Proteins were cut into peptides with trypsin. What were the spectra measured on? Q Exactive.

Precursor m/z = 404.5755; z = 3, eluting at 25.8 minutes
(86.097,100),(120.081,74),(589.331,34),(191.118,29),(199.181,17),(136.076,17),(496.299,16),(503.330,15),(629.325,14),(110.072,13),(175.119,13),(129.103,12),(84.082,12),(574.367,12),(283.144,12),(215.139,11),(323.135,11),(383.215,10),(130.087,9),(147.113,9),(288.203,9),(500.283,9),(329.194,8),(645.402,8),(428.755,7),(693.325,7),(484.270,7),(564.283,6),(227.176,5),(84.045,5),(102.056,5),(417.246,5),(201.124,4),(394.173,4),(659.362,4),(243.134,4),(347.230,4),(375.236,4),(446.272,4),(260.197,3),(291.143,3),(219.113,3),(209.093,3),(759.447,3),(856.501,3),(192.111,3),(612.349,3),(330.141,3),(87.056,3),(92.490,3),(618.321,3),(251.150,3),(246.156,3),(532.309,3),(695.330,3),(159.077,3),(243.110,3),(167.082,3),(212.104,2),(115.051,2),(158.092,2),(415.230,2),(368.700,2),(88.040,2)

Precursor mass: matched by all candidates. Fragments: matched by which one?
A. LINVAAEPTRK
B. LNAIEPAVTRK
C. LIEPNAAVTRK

C = LIEPNAAVTRK.

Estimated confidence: confident, 99%
Fragment matches:
mz,ion
147.113,y1
503.330,y4
574.367,y5
645.402,y6
759.447,y7
856.501,y8
428.755,y8^2+
227.176,b2
129.103,y1-H2O
130.087,y1-NH3
484.270,y9-H2O^2+
199.181,a2
84.045,E-H2O immonium
84.082,K-NH3 immonium
86.097,L/I immonium
87.056,N immonium
102.056,E immonium